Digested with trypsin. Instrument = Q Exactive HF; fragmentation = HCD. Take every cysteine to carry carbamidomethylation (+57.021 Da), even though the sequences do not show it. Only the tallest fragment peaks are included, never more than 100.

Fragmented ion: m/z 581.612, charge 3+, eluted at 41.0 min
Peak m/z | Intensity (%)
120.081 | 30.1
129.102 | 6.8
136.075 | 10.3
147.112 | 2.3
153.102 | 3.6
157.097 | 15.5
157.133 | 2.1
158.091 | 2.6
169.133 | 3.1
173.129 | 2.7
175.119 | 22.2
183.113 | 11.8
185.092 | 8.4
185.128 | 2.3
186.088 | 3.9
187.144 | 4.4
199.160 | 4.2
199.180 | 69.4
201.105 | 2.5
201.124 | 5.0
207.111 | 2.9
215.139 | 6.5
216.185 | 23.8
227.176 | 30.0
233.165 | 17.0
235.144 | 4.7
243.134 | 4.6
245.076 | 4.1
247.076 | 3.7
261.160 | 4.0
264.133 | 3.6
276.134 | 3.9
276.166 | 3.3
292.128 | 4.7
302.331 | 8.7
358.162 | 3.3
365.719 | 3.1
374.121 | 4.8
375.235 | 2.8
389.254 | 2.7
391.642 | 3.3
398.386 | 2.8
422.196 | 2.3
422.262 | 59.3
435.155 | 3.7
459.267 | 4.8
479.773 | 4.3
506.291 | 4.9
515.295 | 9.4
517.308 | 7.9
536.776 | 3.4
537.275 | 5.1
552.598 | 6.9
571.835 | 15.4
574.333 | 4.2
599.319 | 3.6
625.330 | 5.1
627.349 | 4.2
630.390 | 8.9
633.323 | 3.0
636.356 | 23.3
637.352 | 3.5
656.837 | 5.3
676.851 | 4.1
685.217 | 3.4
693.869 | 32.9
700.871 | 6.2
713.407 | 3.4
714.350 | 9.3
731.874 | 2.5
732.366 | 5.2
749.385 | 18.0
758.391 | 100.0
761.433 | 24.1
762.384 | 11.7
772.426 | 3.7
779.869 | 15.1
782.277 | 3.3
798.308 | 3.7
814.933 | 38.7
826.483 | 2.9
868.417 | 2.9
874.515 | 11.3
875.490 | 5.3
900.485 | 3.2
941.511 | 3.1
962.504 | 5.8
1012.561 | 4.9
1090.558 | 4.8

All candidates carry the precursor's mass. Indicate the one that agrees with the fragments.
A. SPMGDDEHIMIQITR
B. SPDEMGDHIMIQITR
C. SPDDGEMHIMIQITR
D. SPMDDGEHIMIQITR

SPMDDGEHIMIQITR (D). Matched b and y ions: 12 for A, 11 for B, 11 for C and 14 for D.

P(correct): 0.99
Interpreted peaks:
157.097	a2
158.091	y1-NH3
175.119	y1
185.092	b2
276.166	y2
389.254	y3
435.155	b8++
506.291	y8++
517.308	y4
552.598	y14+++
599.319	y10++
630.390	y5
656.837	y11++
714.350	y12++
761.433	y6
779.869	y13++
874.515	y7
Likely also present: LFQYVQSLHSYVTR (3+, m/z 580.97): b2 261.160, y3 375.235, y5 625.330, y6 762.384, y8 962.504, y9 1090.558